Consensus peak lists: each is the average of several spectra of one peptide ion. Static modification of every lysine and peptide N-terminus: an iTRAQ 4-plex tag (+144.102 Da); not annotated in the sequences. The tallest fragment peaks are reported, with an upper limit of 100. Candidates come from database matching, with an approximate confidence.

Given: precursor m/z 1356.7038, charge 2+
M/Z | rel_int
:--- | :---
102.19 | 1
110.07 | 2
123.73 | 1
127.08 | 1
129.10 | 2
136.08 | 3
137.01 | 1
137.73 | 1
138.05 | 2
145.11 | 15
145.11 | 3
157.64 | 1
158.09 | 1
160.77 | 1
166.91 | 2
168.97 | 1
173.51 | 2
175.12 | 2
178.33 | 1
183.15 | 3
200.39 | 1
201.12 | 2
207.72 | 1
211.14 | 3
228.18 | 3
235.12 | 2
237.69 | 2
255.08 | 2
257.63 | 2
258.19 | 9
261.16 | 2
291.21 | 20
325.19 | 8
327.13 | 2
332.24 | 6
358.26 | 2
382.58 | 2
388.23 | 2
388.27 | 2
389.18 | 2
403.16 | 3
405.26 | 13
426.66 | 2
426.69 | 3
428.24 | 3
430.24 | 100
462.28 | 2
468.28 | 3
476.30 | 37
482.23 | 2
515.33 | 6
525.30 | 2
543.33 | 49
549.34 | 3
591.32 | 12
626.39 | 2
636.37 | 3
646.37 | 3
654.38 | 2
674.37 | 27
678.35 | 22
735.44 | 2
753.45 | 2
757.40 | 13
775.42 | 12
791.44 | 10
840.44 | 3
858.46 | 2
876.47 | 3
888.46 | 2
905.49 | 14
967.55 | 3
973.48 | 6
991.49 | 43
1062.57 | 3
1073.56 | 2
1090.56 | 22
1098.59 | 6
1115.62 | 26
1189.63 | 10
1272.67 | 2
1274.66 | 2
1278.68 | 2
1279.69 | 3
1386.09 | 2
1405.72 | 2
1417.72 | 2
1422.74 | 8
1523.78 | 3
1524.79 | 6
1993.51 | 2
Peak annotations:
291.21: y(1)
405.26: y(2)
476.30: y(3)
591.32: y(4)
678.35: y(5)
791.44: y(6)
905.49: y(7)
1115.62: y(9)
1278.68: y(10)
1422.74: y(12)
1523.78: y(13)
258.19: b(1)
430.24: b(3)
543.33: b(4)
674.37: b(5)
775.42: b(6)
876.47: b(7)
991.49: b(8)
1090.56: b(9)
1189.63: b(10)
388.23: y(2)-NH3
888.46: y(7)-NH3
1098.59: y(9)-NH3
1405.72: y(12)-NH3
757.40: b(6)-H2O
858.46: b(7)-H2O
973.48: b(8)-H2O
1272.67: b(11)-H2O
515.33: a(4)
646.37: a(5)
1062.57: a(9)
183.15: PI-CO internal
201.12: VT internal
211.14: PI internal
325.19: PIN internal
525.30: PINLS internal
136.08: imm(Y)
145.11: cleaved tag
1279.69: y(10) 13C
Shortlist:
1. IGDIMTTDVVTGSYPINLSDANK [99%]
Molecular formula: C112[13C]6H194N28[15N]2O40S; Explained intensity: 83%; Residues the ladder does not order: G2-D3, G12-S13, P15-I16

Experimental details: The sample was obtained from Plasmodium falciparum. Fragmentation: HCD.